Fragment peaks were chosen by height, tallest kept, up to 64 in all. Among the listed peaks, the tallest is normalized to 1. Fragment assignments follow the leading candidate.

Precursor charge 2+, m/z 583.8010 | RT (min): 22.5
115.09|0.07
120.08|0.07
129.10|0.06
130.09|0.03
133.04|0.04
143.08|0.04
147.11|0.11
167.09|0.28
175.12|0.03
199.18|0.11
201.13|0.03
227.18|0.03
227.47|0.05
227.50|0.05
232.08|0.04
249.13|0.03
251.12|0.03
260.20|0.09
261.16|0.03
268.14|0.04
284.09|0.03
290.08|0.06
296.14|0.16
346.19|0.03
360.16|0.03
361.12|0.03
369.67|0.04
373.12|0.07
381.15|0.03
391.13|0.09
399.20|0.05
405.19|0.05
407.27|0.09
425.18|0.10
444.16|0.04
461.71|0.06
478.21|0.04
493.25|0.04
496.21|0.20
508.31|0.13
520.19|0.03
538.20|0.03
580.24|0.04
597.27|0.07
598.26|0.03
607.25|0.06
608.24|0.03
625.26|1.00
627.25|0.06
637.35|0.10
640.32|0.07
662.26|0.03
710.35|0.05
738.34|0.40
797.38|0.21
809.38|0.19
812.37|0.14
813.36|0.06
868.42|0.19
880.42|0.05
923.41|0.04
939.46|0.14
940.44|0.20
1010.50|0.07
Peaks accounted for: 940.44 is y7 | 812.37 is y6 | 199.18 is a2 | 120.08 is imm(F) | 640.32 is y5 | 461.71 is y7-H2O++ | 923.41 is y7-NH3 | 493.25 is y4 | 346.19 is y3 | 227.18 is b2 | 175.12 is y1
Possible sequences:
#1 LLQD[+57.0215]FFNGR | tentative, 40%

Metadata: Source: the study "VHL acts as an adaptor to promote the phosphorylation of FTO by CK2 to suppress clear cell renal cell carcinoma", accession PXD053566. Sample species: Homo sapiens. The study asks how loss of the VHL E3 ligase drives clear cell renal cell carcinoma, and proposes that VHL binds the m6A demethylase FTO and acts as an adaptor for CK2 phosphorylation of FTO. Two proteomics runs are deposited, likely from interaction or phosphorylation analysis of cultured cells. Digestion of the proteins employed trypsin. Acquired on Q Exactive HF with HCD.